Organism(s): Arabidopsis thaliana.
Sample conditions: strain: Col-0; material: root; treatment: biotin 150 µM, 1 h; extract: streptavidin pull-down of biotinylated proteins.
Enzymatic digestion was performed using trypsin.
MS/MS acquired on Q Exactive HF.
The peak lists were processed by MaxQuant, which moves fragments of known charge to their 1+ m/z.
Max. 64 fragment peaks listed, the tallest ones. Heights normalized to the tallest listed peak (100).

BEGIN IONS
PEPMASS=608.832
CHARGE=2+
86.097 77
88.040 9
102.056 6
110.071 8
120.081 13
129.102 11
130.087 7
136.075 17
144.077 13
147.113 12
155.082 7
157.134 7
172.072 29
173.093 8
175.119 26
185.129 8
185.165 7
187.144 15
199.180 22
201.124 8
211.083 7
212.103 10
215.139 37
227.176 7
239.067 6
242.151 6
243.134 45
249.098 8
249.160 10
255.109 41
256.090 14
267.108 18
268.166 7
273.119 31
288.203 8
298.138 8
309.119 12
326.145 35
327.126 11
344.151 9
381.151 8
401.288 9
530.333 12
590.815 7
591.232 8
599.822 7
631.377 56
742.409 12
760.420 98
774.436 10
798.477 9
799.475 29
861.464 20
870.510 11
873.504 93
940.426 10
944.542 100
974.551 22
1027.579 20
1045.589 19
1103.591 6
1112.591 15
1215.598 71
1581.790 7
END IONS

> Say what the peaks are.
y(1) +R 175.12, y(2) +I 288.20, y(3) +L 401.29, y(4) +E 530.33, y(5) +T 631.38, y(6) +Q[Deamidated] 760.42, y(7) +L 873.50, y(8) +A 944.54, y(9) +T 1045.59, b(2) +NG 172.07, b(3) +T 273.12, y(6)-H2O 742.41, y(9)-H2O 1027.58, b(3)-H2O 255.11, b(3)-NH3 256.09, b(4)-H2O 326.15, b(4)-NH3 327.13, a(2) 144.08, p-H2O++ 599.82, int TA-H2O 155.08, int AL-CO 157.13, int TA 173.09, int AL 185.13, int LI-CO 199.18, int LQ[Deamidated]-CO 215.14, int LI 227.18, int LQ[Deamidated] 243.13, imm. L/I 86.10, imm. E 102.06

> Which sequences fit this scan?
NGTALQ[Deamidated]TELIR (almost certain, 99%)

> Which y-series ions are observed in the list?
y1, y2, y3, y4, y5, y6, y7, y8 and y9.

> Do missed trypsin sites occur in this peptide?
No, none.